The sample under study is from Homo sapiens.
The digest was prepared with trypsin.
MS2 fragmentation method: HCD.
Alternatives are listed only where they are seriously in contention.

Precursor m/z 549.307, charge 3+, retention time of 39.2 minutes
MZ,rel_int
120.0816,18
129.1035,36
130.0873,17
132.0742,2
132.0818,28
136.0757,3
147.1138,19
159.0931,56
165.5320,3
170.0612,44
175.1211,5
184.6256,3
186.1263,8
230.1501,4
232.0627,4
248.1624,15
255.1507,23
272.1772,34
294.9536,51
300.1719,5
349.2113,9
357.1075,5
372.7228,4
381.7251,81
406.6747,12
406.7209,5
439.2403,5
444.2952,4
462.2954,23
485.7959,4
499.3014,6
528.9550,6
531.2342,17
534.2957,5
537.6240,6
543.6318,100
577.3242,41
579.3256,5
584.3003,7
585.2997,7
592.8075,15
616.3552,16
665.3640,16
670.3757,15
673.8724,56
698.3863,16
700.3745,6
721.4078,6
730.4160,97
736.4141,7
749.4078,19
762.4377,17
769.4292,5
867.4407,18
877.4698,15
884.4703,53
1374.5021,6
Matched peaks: 147.1138 is y1 +K, 248.1624 is y2 +T, 349.2113 is y3 +T, 462.2954 is y4 +L, 577.3242 is y5 +D, 762.4377 is y7 +GK, 381.7251 is y7++, 877.4698 is y8 +D, 439.2403 is y8++, 616.3552 is y11++ +RVV, 673.8724 is y12++ +D, 730.4160 is y13++ +L, 300.1719 is b2 +WL, 670.3757 is b5 +DRV, 884.4703 is b7 +VD, 592.8075 is b10++ +GKD, 129.1035 is y1-H2O, 130.0873 is y1-NH3, 230.1501 is y2-H2O, 372.7228 is y7-H2O++, 665.3640 is y12-NH3++, 721.4078 is y13-H2O++, 867.4407 is b7-NH3, 584.3003 is b10-NH3++, 272.1772 is a2, 543.6318 is p-NH3+++, 186.1263 is internal GK, 159.0931 is immonium W
Proposed sequence: WLDRVVDGKDLTTK
How sure: very high, 99%
Calculated mass: 1644.8835 Da
Bond coverage: 11 of 13
Protein's organism: Homo sapiens
Measured neutral mass: 1644.899 Da
Residues the ladder does not order: R4-V5, G8-K9